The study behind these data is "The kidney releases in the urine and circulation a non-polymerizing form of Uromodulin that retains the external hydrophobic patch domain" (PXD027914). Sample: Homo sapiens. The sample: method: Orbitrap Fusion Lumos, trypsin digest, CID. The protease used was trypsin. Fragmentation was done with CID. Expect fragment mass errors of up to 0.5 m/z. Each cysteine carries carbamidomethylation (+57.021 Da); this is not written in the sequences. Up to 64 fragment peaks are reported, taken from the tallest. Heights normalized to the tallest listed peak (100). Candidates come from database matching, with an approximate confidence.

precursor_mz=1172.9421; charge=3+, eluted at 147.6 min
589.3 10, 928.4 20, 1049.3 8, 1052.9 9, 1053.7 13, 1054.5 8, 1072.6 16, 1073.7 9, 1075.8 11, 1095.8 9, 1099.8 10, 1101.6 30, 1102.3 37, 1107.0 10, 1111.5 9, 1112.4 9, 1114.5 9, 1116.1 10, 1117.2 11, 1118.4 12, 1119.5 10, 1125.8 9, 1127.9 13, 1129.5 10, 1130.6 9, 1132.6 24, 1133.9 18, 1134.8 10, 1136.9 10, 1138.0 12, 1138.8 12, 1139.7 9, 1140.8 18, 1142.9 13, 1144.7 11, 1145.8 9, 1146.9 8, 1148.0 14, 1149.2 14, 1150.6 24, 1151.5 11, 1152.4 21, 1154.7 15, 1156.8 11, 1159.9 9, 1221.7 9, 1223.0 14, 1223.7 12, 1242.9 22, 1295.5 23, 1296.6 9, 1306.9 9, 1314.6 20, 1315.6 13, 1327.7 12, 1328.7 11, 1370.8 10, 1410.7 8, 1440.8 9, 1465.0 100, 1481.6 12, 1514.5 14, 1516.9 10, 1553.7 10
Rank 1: VVYKVPEEQPPNTLIGSLAADYGFPDVGHLYK (prob. 90%)
PTMs: none; Monoisotopic mass: 3515.7977 Da; Precursor mass error: +1.9 ppm; Bonds covered: 8 of 31; Taxon: Homo sapiens; Neutral mass: 3515.804 Da
Peak identities: 928.4 -> y8; 1132.6 -> y10; 1295.5 -> y11; 1410.7 -> y12; 1223.0 -> y23^2; 1465.0 -> y27^2; 1514.5 -> y28^2; 589.3 -> b5; 1072.6 -> b9; 1111.5 -> b21^2; 1221.7 -> b23^2; 1481.6 -> y13 or b13; 1073.7 -> b9+i; 1296.6 -> y11+i